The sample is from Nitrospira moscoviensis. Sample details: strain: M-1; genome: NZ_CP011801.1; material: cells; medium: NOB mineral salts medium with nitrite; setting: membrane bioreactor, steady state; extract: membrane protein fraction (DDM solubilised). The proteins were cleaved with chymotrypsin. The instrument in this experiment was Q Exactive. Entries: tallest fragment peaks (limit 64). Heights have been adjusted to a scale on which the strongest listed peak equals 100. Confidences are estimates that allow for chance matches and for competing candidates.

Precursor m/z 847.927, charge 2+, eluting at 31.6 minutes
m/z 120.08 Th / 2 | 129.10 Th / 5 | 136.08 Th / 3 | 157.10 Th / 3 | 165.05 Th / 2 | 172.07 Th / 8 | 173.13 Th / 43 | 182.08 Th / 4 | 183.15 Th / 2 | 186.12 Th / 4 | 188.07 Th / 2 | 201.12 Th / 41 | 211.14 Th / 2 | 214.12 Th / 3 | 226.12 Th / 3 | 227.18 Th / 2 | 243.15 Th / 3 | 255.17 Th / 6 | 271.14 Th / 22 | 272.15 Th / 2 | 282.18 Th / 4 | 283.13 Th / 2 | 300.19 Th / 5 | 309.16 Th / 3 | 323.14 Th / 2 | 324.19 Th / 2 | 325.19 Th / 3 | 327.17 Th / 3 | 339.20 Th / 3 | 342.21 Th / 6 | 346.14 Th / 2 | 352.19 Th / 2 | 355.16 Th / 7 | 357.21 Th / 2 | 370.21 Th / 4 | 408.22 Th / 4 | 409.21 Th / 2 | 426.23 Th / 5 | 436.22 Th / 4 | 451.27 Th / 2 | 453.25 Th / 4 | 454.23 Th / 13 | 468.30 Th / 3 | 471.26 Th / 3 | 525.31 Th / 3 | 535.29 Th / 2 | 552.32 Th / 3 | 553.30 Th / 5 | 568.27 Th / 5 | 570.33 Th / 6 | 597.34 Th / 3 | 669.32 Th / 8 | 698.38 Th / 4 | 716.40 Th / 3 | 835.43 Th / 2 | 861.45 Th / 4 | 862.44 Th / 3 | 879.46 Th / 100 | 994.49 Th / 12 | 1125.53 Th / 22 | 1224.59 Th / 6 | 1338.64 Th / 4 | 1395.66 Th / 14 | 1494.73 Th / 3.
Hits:
1. SLVGNVMDPITRETY, probability 99%
Modified residues: none | Chemical formula: C73H119N19O25S | Calculated monoisotopic mass: 1693.8345 Da | Intensity explained: 83% | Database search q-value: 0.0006 | Protein match: Glutamine synthetase (glnA, A0A0K2G9R8) | Order not fixed by the main ion series: S1-L2, P9-I10, R12-E13
Peak labels: y1 182.08; y2 283.13; y4 568.27; y5 669.32; y7 879.46; y8 994.49; y9 1125.53; y10 1224.59; y11 1338.64; y12 1395.66; y13 1494.73; b2 201.12; b3 300.19; b4 357.21; b5 471.26; b6 570.33; y7-H2O 861.45; y7-NH3 862.44; b3-H2O 282.18; b4-H2O 339.20; b5-H2O 453.25; b5-NH3 454.23; b6-H2O 552.32; b6-NH3 553.30; a2 173.13; internal VG-CO 129.10; internal VG 157.10; internal GN 172.07; internal PI-CO 183.15; internal NV-CO 186.12; internal PI 211.14; internal NV 214.12; internal VGN 271.14; internal VMD 346.14; internal VGNV 370.21; internal PITR 468.30; internal PITRE 597.34; internal PITRET 698.38; Imm-Y 136.08